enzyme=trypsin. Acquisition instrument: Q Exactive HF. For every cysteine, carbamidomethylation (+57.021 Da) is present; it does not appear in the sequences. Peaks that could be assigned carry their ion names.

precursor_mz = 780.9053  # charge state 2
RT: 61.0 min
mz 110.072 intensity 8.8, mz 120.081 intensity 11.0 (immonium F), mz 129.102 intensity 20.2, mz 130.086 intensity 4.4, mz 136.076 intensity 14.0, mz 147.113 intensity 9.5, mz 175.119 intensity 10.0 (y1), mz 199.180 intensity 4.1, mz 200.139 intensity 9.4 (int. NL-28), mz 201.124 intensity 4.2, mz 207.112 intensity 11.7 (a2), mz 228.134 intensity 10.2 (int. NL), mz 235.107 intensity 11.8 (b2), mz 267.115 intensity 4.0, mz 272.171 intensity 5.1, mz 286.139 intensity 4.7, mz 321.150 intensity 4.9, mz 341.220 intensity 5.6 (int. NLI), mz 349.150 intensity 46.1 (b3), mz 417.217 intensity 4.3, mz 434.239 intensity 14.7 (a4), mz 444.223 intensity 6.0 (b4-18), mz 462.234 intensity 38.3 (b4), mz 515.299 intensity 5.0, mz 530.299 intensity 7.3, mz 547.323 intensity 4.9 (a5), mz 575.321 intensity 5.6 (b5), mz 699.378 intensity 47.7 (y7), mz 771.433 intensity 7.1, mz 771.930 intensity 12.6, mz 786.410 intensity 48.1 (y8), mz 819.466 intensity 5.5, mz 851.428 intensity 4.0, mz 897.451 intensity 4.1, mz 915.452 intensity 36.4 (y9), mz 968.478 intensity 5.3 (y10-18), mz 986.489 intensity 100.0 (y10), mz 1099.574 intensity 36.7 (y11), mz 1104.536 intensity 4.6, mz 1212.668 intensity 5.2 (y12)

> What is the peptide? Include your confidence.
SFNLIAESPSPAATR, 0.99

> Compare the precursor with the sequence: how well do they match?
By calculation the m/z is 780.9045, which means an error of +1.1 ppm.